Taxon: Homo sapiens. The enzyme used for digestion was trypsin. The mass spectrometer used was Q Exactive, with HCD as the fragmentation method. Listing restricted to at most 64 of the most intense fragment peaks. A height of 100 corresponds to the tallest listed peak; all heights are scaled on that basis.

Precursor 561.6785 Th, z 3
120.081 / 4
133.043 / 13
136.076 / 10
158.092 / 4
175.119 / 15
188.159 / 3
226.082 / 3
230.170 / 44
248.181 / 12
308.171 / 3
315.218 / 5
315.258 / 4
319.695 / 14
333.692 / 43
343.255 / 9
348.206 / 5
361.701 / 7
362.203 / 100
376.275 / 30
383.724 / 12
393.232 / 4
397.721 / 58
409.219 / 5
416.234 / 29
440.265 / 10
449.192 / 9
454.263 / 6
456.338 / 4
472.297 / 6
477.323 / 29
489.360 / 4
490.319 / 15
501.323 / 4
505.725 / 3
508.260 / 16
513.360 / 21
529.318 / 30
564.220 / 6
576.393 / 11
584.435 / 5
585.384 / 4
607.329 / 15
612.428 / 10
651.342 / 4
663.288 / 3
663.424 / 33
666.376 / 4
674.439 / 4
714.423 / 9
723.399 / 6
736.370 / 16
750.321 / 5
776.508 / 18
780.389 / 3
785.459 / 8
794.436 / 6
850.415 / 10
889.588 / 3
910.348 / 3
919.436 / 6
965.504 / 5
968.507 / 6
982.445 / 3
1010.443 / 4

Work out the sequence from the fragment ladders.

The precursor sits at m/z 561.6785 with charge 3+, so the neutral mass is 1682.014 Da.

The y ions, taken from the C-terminus, build up from water plus a proton (19.018):
y1 376.275: +357.257 = K(+229.16)
y2 477.323: +101.048 = T
y3 576.393: +99.070 = V
y4 663.424: +87.031 = S
y5 776.508: +113.084 = L/I
y6 889.588: +113.080 = L/I
Final y -> MH+: 793.43 = residues left unassigned

The b series goes from the N-terminus, and its starting value is a proton (1.007):
b(n) 416.234: +415.227 = perhaps W, or A + D, or E + G, after taking off the terminal +229.16 (order unknown)
b(n) 529.318: +113.084 = L/I
b(n) 666.376: +137.058 = H
b(n) 723.399: +57.023 = G
b(n) 794.436: +71.037 = A

Partial sequence: <gap 415.227>LHGALLSVTK(tmt). Read L as L or I.

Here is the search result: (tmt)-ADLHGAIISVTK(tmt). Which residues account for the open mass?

Gap 415.227 -> (tmt)-AD (415.227)
Its calculated mass is 1682.013 Da, and the precursor gives 1682.014.

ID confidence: 99%
Assignments: {"230.170": "tag ion", "308.171": "internal LHG", "333.692": "b(4)++", "362.203": "b(5)++", "376.275": "y(1)", "397.721": "b(6)++", "416.234": "b(2)", "454.263": "b(7)++", "477.323": "y(2)", "501.323": "a(3)", "529.318": "b(3)", "576.393": "y(3)", "663.424": "y(4)", "666.376": "b(4)", "723.399": "b(5)", "776.508": "y(5)", "794.436": "b(6)", "889.588": "y(6)"}
Looks chimeric with: (tmt)-LLGVC(cam)C(cam)SVDNC(cam)R/3 at m/z 561.27, with y(1) 175.119, y(3) 449.192, b(2) 456.338, b(3) 513.360, y(4) 564.220, b(4) 612.428, y(5) 663.288, y(6) 750.321, y(7) 910.348